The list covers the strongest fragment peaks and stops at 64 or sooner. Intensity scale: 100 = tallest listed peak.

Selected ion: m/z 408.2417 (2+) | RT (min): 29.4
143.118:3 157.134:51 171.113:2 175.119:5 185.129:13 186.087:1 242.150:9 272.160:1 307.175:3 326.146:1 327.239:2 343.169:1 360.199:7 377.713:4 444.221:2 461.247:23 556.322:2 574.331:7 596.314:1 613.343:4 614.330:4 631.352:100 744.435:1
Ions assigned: internal-IG-CO 143.118; a2 157.134; internal-IG 171.113; y1 175.119; b2 185.129; internal-GQ 186.087; b3 242.150; internal-GLT 272.160; y6-H2O^2 307.175; y3-NH3 343.169; y3 360.199; y4-NH3 444.221; y4 461.247; y5-H2O 556.322; y5 574.331; y6-H2O 613.343; y6-NH3 614.330; y6 631.352; y7 744.435
Proposed peptide: AIGLTGQR
Confidence: confident
Modifications: none; Calculated mass: 814.4661 Da; Bonds covered: 6 of 7; Precursor neutral mass: 814.469 Da; Stretches of unproven order: G6-Q7

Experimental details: The sample was sourced from Homo sapiens. Fragmentation: HCD.